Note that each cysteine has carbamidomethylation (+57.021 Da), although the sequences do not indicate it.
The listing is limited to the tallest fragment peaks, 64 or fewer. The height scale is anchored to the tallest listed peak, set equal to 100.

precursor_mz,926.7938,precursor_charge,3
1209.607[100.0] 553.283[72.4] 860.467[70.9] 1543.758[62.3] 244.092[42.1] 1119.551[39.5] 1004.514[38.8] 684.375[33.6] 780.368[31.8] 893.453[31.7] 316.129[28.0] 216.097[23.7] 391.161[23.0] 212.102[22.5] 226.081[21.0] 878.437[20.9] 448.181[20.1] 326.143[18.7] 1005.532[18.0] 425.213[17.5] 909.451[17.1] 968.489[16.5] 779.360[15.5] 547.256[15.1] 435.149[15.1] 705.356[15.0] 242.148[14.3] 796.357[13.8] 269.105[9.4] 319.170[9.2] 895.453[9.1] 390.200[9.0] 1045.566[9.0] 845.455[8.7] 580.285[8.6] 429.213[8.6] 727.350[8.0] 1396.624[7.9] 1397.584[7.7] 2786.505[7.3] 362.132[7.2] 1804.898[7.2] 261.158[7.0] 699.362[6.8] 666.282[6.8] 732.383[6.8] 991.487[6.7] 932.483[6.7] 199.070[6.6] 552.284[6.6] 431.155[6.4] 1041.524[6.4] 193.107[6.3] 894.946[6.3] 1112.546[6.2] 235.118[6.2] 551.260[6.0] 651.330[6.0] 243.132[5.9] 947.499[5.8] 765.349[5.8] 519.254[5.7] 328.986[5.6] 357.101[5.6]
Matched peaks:
mz,ion
212.102,internal PN
216.097,a(2)
226.081,b(2)-H2O
235.118,internal PH
243.132,internal EI
244.092,b(2)
261.158,internal IF
316.129,internal WE
319.170,y(3)
326.143,internal PNN
390.200,internal EIF
391.161,b(3)
425.213,internal PNNV
429.213,internal WEI
431.155,b(4)-NH3
448.181,b(4)
519.254,a(5)
547.256,b(5)
553.283,y(5)
860.467,y(8)
893.453,y(17)-H2O(2+)
947.499,y(9)
1004.514,y(10)
1119.551,y(11)
1543.758,y(15)
Peptide call: NEFGVWEIFLPNNVDGSPPIPHGSR
Conf.: 0.90
PTMs: none
Elemental formula: C127H184N34O37
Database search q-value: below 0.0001
Measured neutral mass: 2777.360 Da

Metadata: The biological source of the sample is Glycine max. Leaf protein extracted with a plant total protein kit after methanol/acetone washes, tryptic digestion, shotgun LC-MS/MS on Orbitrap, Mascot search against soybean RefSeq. Sample details: material: leaf; setting: growth chamber, vermiculite; time: 28 days after planting. Proteolysis was carried out with trypsin. For these measurements the instrument was Q Exactive HF.